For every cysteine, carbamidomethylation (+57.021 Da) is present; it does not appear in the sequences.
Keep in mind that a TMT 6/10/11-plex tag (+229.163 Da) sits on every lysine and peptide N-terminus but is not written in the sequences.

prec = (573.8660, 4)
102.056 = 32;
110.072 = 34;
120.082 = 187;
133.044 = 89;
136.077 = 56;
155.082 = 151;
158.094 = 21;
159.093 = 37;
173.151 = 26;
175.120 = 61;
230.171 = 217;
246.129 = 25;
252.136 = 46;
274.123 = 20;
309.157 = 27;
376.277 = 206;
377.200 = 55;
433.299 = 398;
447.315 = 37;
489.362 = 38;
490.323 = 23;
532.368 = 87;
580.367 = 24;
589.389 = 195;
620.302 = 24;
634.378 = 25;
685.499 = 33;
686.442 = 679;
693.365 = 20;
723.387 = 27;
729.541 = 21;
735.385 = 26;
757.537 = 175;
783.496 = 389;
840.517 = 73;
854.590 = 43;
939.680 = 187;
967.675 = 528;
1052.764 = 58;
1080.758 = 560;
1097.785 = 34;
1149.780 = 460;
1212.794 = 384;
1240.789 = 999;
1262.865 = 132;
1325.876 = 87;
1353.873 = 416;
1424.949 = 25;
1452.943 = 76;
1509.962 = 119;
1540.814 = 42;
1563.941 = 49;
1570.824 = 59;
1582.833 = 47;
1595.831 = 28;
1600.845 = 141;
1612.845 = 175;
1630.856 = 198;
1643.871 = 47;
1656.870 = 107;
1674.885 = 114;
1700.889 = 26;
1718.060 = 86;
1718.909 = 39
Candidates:
#1 VKAPILCLVGPPGVGK	99%
Mods: only the fixed ones | Error: -1.0 ppm | Intensity explained: 71% | Bond coverage: 13 of 15 | Species: Cupriavidus necator
Assignments:
376.277: y1
433.299: y2
532.368: y3
589.389: y4
686.442: y5
783.496: y6
840.517: y7
757.537: b3
854.590: b4
967.675: b5
1080.758: b6
1240.789: b7
1353.873: b8
1452.943: b9
1509.962: b10
729.541: a3
939.680: a5
1052.764: a6
1212.794: a7
1325.876: a8
1424.949: a9
155.082: internal-GP
246.129: internal-LC-CO
252.136: internal-GPP
274.123: internal-LC
309.157: internal-GPPG
133.044: C(cam) immonium
230.171: cleaved tag

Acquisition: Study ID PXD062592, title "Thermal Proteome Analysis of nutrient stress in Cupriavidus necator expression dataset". This one is from Cupriavidus necator H16. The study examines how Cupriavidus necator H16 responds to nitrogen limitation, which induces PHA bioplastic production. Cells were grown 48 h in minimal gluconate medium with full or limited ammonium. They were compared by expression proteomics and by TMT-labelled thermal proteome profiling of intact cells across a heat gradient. Cells lysed in urea or heated over a 30–100 °C gradient then lysed; tryptic digestion, TMT-10plex labelling for thermal profiling; nano-LC C18, 300 min gradient; Q Exactive positive mode, top-12 DDA HCD; MaxQuant search. Protein digestion was performed with trypsin. Mass spectrometer used: Q Exactive. The software merged each recognised isotope cluster into one peak at charge 1.